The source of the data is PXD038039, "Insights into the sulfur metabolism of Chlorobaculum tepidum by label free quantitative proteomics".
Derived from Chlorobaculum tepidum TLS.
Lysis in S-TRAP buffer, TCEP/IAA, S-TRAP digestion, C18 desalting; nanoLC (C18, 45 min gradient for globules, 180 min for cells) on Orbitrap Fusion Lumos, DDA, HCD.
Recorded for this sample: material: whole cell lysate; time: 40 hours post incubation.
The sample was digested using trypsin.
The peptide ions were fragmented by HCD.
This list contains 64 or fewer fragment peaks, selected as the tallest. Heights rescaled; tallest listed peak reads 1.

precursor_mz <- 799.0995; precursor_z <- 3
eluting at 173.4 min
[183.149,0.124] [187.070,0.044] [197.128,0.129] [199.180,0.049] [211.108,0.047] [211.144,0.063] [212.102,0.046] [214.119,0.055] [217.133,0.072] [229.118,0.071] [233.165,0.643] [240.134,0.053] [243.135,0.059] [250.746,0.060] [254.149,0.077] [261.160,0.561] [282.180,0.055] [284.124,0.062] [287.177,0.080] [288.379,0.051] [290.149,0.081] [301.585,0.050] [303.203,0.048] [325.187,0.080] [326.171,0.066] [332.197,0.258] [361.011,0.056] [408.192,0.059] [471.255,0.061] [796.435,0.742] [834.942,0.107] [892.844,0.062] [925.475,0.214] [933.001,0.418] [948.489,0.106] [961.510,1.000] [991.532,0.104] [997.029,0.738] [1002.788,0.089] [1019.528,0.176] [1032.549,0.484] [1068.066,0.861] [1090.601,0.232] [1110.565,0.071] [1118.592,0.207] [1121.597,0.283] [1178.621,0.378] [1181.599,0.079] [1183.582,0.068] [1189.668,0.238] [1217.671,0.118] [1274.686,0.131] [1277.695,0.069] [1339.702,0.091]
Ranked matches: unidentified